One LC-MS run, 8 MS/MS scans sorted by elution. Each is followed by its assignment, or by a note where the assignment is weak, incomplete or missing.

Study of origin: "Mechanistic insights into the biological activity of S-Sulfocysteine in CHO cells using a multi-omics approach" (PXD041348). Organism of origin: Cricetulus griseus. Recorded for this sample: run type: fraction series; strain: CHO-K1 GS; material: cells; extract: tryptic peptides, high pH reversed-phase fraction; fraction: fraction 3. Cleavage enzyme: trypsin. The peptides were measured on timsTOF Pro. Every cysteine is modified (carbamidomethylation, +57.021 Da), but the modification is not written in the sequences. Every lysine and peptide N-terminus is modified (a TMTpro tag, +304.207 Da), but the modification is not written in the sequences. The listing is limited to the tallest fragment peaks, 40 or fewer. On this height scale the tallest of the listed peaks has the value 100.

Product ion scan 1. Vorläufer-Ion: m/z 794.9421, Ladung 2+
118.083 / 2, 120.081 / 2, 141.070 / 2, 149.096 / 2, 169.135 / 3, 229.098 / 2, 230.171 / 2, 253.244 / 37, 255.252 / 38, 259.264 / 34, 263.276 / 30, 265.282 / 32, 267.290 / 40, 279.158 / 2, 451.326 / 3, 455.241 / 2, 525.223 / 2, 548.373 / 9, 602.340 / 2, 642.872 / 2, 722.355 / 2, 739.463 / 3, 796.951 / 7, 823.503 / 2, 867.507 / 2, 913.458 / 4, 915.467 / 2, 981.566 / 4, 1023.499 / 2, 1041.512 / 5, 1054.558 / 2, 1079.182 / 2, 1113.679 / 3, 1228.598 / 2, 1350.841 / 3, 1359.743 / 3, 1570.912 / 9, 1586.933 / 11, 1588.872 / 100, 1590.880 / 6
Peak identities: {"y1 +K": 451.33, "y2 +P": 548.37, "y4 +FQ": 823.50, "y6 +SA": 981.57, "b6": 913.46, "b7 +Q": 1041.51, "b7-18": 1023.50, "F immonium": 120.08}
Suggested sequence: TSDSAFQPK
Certainty: probable
Other candidates: none in contention

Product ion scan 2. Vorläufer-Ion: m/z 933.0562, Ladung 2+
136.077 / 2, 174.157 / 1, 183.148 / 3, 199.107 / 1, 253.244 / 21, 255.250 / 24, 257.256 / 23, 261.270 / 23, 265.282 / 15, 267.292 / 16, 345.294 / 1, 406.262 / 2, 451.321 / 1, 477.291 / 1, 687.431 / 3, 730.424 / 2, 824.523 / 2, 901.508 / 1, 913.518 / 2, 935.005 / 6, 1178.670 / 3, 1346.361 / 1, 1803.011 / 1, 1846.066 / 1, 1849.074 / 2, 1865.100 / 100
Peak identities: {"y1 +K": 451.32, "y4 +PLY": 824.52, "y7 +PEQ": 1178.67, "y10(2+) +API": 730.42, "b1 +T": 406.26, "b2 +A": 477.29, "b4 +PI": 687.43, "b6 +PE": 913.52, "p": 1865.10, "Y immonium": 136.08}
Suggested sequence: TAPIPEQPLYK
Certainty: probable
Other candidates: none in contention

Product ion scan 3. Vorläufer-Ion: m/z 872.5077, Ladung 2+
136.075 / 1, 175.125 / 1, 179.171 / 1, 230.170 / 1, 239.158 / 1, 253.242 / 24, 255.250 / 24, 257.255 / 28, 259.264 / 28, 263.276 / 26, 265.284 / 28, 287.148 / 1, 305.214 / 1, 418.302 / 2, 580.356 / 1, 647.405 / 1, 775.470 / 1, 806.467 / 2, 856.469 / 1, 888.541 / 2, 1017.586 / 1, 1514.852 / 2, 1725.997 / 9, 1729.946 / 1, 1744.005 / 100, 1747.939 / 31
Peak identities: {"y2 +EK": 580.36, "y4 +EF": 856.47, "b1 +L": 418.30, "b3 +TQ": 647.41, "b4 +Q": 775.47, "b5 +L": 888.54, "b6 +E": 1017.59, "p": 1744.01, "cleaved tag": 305.21}
Suggested sequence: LTQQLEFEK
Certainty: probable
Other candidates: none in contention

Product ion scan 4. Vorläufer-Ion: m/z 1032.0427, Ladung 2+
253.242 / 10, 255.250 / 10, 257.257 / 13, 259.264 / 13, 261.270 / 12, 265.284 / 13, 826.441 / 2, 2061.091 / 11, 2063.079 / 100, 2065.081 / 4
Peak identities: {"b4": 826.44, "p": 2063.08}
Suggested sequence: LYMNPCAESELK
Certainty: possible
Other candidates: none in contention

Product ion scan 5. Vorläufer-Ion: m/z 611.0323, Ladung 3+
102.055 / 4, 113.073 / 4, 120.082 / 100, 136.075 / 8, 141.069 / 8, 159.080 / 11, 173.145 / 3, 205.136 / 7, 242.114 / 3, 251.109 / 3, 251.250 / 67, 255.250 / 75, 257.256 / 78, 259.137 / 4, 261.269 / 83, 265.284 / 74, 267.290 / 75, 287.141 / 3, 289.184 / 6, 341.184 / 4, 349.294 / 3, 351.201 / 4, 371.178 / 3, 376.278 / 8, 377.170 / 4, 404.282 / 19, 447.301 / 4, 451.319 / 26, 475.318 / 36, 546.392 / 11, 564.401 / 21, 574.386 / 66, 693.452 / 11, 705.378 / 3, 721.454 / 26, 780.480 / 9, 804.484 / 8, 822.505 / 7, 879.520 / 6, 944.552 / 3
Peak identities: {"y1 +K": 451.32, "y2 +I": 564.40, "y3 +E": 693.45, "y4 +S": 780.48, "b1 +V": 404.28, "b2 +A": 475.32, "b3 +V": 574.39, "b4 +F": 721.45, "b5 +T": 822.51, "b6 +G": 879.52, "b5-18": 804.48, "a3": 546.39, "E immonium": 102.06, "F immonium": 120.08}
Suggested sequence: VAVFTGTASEIK
Certainty: confident
Other candidates: none in contention

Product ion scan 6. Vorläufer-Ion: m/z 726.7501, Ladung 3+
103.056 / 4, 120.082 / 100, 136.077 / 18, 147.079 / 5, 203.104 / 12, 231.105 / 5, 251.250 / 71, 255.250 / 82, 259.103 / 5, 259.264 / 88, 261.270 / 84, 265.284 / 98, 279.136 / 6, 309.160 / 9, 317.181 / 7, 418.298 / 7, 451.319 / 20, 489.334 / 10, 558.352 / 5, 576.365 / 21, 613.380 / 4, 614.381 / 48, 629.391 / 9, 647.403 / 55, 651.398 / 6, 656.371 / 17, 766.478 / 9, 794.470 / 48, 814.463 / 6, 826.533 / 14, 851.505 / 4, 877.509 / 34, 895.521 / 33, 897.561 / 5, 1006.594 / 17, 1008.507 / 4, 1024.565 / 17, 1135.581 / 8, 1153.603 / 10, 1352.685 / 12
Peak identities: {"y1 +K": 451.32, "y2 +Y": 614.38, "y4 +VL": 826.53, "b1 +L": 418.30, "b2 +A": 489.33, "b3 +S": 576.37, "b4 +A": 647.40, "b5 +F": 794.47, "b6 +T": 895.52, "b7 +E": 1024.57, "b8 +E": 1153.60, "b10 +QA": 1352.69, "b3-18": 558.35, "b4-18": 629.39, "b6-18": 877.51, "a5": 766.48, "F immonium": 120.08, "Y immonium": 136.08}
Suggested sequence: LASAFTEEQAVLYK
Certainty: confident
Other candidates: none in contention

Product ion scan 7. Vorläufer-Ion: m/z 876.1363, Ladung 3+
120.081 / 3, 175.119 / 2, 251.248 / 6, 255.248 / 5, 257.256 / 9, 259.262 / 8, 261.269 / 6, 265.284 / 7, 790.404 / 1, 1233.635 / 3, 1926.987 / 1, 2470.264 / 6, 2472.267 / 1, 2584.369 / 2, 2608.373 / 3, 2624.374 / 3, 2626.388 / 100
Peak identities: {"y1 +R": 175.12, "y13(2+)": 790.40, "b14": 1926.99, "p": 2626.39, "F immonium": 120.08}
Suggested sequence: NVLSLTDRGEFFNELVGQQR
Certainty: possible
Other candidates: none in contention

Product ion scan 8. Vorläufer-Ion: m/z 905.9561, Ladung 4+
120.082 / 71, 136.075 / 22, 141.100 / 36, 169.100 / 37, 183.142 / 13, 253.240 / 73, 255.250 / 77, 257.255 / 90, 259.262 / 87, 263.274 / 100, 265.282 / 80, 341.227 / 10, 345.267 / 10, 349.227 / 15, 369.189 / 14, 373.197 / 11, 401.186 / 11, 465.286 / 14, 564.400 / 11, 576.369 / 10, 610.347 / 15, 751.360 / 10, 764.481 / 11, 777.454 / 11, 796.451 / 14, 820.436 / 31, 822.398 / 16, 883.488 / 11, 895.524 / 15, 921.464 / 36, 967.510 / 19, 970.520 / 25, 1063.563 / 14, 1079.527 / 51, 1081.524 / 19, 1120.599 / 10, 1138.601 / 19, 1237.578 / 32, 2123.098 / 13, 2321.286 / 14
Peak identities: {"y2 +IK": 564.40, "y4 +EA": 764.48, "y5 +M": 895.52, "b4": 751.36, "b5 +A": 822.40, "b6 +V": 921.46, "b9 +CVG": 1237.58, "Y immonium": 136.08}
Suggested sequence: MADEAVCVGPAPTSQSYLNMDAIMEAIK
Certainty: probable
Other candidates: none in contention